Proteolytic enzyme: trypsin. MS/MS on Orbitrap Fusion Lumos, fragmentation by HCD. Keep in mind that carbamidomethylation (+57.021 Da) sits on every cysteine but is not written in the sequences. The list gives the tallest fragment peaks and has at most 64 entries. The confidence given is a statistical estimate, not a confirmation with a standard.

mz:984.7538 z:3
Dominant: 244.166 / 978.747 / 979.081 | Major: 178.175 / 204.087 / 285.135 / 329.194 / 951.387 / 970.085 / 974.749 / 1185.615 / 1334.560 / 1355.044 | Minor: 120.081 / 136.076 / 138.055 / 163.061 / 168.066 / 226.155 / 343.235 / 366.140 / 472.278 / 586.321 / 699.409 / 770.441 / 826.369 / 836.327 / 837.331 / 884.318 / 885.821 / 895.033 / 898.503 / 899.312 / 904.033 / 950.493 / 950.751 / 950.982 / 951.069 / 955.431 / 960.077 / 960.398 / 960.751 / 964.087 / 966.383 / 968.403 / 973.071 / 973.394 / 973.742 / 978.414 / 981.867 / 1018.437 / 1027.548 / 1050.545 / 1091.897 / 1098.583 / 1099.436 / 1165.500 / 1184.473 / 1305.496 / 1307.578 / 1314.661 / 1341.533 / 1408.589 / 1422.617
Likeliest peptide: HFANANAEYFAADYESAEQALNEVPK + an iron(III) ion in place of three protons (+52.911 Da) (site open) 0.90
Precursor neutral mass: 2951.240 Da
Assigned peaks: 120.081 -> imm(F); 136.076 -> imm(Y); 226.155 -> y2-H2O; 244.166 -> y2; 285.135 -> b2; 343.235 -> y3; 472.278 -> y4; 586.321 -> y5; 699.409 -> y6; 770.441 -> y7; 884.318 -> b15²⁺; 898.503 -> y8; 978.747 -> p-H2O³⁺; 979.081 -> p-NH3³⁺; 1018.437 -> b9; 1027.548 -> y9; 1091.897 -> b19²⁺; 1098.583 -> y10; 1165.500 -> b10; 1185.615 -> y11; 1305.496 -> b23²⁺; 1307.578 -> b12; 1314.661 -> y12; 1334.560 -> y24²⁺; 1355.044 -> b24²⁺